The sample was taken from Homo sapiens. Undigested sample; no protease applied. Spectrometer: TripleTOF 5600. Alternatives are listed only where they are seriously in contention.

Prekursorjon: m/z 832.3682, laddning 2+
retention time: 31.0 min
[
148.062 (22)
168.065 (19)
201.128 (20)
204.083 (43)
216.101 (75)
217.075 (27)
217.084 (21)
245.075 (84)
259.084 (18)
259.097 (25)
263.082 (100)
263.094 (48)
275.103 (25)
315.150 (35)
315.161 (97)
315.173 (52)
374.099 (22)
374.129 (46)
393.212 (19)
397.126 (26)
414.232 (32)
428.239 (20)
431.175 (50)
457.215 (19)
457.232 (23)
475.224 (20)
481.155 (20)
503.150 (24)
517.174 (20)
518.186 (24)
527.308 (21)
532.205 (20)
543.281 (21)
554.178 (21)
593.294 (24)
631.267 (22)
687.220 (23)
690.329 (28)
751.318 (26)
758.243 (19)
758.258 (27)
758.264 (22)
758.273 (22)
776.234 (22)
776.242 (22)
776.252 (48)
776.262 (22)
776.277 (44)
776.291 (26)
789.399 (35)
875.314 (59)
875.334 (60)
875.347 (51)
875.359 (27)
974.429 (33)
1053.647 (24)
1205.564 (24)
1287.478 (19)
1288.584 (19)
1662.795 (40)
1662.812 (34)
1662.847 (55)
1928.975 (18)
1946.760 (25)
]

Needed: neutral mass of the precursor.
Take the m/z, subtract 1.00728, multiply what remains by 2, and you get 1662.722 Da.

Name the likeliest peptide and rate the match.
DEEESDAVVSQVLDE
Confidence: near certain
Competing matches: none

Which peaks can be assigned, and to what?
148.062: y(1), 263.082: y(2), 475.224: y(4), 690.329: y(6), 789.399: y(7), 245.075: b(2), 374.129: b(3), 503.150: b(4), 776.262: b(7), 875.334: b(8), 974.429: b(9), 1288.584: b(12), 457.232: y(4)-H2O, 687.220: b(6)-H2O, 758.243: b(7)-H2O, 217.084: a(2), 414.232: internal VVSQ

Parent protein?
Charged multivesicular body protein 2a (CHMP2A, O43633), residues 156 to 170.

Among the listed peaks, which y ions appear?
y1, y2, y4, y6 and y7.

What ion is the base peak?
Ion: y(2). m/z: 263.082. Corresponds to the last 2 residues (DE), charge 1+.

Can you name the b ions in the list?
b2, b3, b4, b7, b8, b9 and b12.